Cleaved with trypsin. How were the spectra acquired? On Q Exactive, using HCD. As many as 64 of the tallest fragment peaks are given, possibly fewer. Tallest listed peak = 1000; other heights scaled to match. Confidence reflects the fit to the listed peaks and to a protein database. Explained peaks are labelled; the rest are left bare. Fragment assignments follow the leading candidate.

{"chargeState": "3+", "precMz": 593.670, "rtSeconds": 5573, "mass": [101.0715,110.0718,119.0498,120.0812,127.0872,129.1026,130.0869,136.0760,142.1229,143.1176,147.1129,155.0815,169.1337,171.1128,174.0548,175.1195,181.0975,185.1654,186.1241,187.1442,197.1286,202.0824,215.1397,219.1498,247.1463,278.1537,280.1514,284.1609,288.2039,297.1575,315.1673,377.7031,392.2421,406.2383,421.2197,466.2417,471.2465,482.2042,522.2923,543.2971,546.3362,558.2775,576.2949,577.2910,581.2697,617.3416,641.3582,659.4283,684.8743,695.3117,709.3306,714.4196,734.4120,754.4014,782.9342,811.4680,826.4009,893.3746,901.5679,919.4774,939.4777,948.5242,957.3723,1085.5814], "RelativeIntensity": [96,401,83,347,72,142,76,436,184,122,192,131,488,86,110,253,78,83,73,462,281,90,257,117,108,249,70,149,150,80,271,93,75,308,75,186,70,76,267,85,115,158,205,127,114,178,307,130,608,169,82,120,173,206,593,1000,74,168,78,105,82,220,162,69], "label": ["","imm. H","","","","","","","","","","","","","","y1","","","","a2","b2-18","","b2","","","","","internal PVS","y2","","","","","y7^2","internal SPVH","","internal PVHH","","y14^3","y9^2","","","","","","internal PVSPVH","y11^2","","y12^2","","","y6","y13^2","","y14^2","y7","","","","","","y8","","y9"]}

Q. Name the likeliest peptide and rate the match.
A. ITPVSPVHHPPLSELR
Match confidence: almost certain
Next best: -